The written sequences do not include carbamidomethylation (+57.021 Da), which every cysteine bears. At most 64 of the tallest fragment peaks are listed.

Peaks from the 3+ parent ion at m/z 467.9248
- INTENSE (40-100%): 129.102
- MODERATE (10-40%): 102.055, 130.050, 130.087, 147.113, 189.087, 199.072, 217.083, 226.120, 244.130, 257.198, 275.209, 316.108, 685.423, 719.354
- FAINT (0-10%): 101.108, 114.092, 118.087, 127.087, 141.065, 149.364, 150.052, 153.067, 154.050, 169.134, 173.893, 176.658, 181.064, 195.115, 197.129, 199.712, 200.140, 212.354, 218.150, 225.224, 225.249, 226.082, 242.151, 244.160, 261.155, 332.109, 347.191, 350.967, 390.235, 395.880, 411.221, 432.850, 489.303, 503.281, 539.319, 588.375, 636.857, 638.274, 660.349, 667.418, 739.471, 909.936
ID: [Acetyl]-SSEDKKPVVDKK - very strong
Modifications: acetylation on the N-terminus
Elemental formula: C60H104N16O22
Mass error: +1.0 ppm
Explained intensity: 72%
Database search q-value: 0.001
From protein: Ran-specific GTPase-activating protein 1 (YRB1, P41920)
Protein's organism: Saccharomyces cerevisiae
Precursor neutral mass: 1400.753 Da
Order taken from the database: E3-K6
Marked peaks: {"y1": 147.11, "y2": 275.21, "y3": 390.24, "y4": 489.30, "y5": 588.38, "y6": 685.42, "y11++": 636.86, "b1": 130.05, "b2": 217.08, "y1-H2O": 129.10, "y1-NH3": 130.09, "y2-H2O": 257.20, "y6-H2O": 667.42, "b2-H2O": 199.07, "a1": 102.06, "a2": 189.09, "internal PV-CO": 169.13, "internal PV": 197.13, "internal DK": 244.13, "internal SED": 332.11, "internal PVVD": 411.22, "internal PVVDK": 539.32, "K immonium": 101.11}

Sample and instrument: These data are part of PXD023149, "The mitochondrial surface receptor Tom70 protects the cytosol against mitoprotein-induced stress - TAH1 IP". The sample comes from Saccharomyces cerevisiae. The sample: material: cell lysate; extract: GFP-Trap immunoprecipitate. Proteins were digested with trypsin. The peptides were measured on Q Exactive HF. Processing: isotope clusters collapsed and converted to charge 1; other peaks left as measured.